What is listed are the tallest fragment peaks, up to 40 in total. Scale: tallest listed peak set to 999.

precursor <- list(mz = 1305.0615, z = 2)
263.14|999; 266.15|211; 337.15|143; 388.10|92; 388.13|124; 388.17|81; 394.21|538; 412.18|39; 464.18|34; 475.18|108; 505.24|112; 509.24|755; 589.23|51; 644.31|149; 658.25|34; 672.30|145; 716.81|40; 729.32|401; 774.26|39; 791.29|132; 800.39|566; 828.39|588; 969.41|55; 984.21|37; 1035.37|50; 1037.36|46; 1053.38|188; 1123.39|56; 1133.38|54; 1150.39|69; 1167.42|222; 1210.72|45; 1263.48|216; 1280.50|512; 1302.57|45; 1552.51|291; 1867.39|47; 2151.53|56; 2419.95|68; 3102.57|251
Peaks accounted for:
mz,ion
263.14,y2
337.15,b3
505.24,b5
First choice: (-17.03)-QQPPAQDYGVPDFDNSDFDNLPF
Assignment confidence: 60%
Alternatives: none in contention
Precursor neutral mass: 2608.108 Da

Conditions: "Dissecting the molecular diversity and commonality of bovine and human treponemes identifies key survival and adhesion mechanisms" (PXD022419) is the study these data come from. Sample conditions: organism: Treponema phagedenis; material: cell pellet. Proteins were proteolysed with trypsin. The mass spectrometer used for acquisition was Q Exactive.